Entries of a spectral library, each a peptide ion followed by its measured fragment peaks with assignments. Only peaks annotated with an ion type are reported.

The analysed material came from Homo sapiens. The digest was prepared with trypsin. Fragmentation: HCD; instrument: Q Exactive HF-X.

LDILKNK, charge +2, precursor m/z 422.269
84.081=18 <K-17 immonium>
86.097=100 <L/I immonium>
88.040=3 <D immonium>
129.102=32 <y1-18>
130.087=7 <y1-17>
147.112=10 <y1>
201.123=11 <a2>
229.116=10 <b2>
261.156=6 <y2>
365.725=4 <y6^2>
371.240=4 <y3-18>
389.250=5 <y3>
502.334=7 <y4>
615.419=7 <y5>
730.440=6 <y6>
Confidence: 0.99

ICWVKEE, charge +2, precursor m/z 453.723
72.081=15 <V immonium>
84.045=4 <E-18 immonium>
84.081=9 <K-17 immonium>
86.097=100 <L/I immonium>
102.055=4 <E immonium>
148.060=1 <y1>
159.091=9 <W immonium>
189.105=13 <a2>
217.100=7 <b2>
259.091=2 <y2-18>
337.162=5 <y5-17^2>
389.165=2 <internal CWV>
405.198=11 <y3>
504.267=5 <y4>
543.291=2 <internal WVKE>
690.343=3 <y5>
793.346=2 <y6>
Confidence: 0.95

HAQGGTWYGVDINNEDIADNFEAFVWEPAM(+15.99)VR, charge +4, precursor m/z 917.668
272.125=6 <internal GVD>
295.158=7 <y5^2>
301.113=9 <internal ADN>
316.130=6 <internal WE>
343.160=5 <internal DIN>
348.155=7 <internal FEA>
473.162=11 <internal NNED>
479.712=15 <b9^2>
525.313=22 <y5-64>
552.250=8 <b6>
589.312=93 <y5>
654.351=10 <y6-64>
700.320=7 <b13^2>
718.357=47 <y6>
738.324=28 <b7>
821.872=7 <b15^2>
840.435=33 <y7-64>
873.396=7 <a8>
901.395=31 <b8>
904.431=100 <y7>
913.421=6 <precursor-17^4>
939.507=10 <y8-64>
958.411=27 <b9>
1003.500=30 <y8>
1039.460=19 <b10-18>
1057.484=33 <b10>
1077.469=6 <b20-17^2>
1086.569=7 <y9-64>
1150.568=16 <y9>
1157.601=8 <y10-64>
1172.505=41 <b11>
1221.605=11 <y10>
1285.594=17 <b12>
1350.643=8 <y11>
Confidence: 0.99

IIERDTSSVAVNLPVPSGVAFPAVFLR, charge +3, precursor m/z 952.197
197.128=12 <internal PV>
199.181=5 <a2>
200.139=8 <internal NL-28>
211.144=7 <internal LP>
214.118=10 <internal VN>
224.104=3 <internal PSG-18>
227.176=4 <b2>
228.134=5 <internal NL>
242.113=8 <internal PSG>
285.155=10 <internal AVN>
310.213=3 <internal LPV>
341.180=13 <internal VPSG>
384.225=4 <internal VAVN>
398.238=3 <internal AVNL>
412.218=10 <internal PSGVA>
424.255=7 <internal VNLP>
435.273=5 <y3>
452.250=26 <y8-17^2>
492.260=8 <b9-18^2>
501.265=8 <b9^2>
527.780=3 <b10-18^2>
536.785=19 <b10^2>
559.287=10 <internal PSGVAF>
586.322=17 <b11^2>
630.857=37 <y12^2>
643.340=6 <b12^2>
643.843=7 <b12^2 M+1>
691.366=3 <b13-17^2>
699.882=29 <b13^2>
702.428=33 <y6>
728.916=5 <y14^2>
815.419=3 <b7>
849.499=18 <y7>
884.448=4 <b8-18>
902.458=8 <b8>
920.533=31 <y8>
984.492=3 <b9-17>
1001.520=18 <b9>
1072.559=34 <b10>
1076.626=12 <y10>
1143.626=4 <a11>
1163.663=12 <y11>
1171.628=15 <b11>
1260.703=100 <y12>
1285.667=24 <b12>
1370.756=15 <a13>
1398.749=33 <b13>
1456.827=63 <y14>
1594.875=25 <b15>
Confidence: 0.99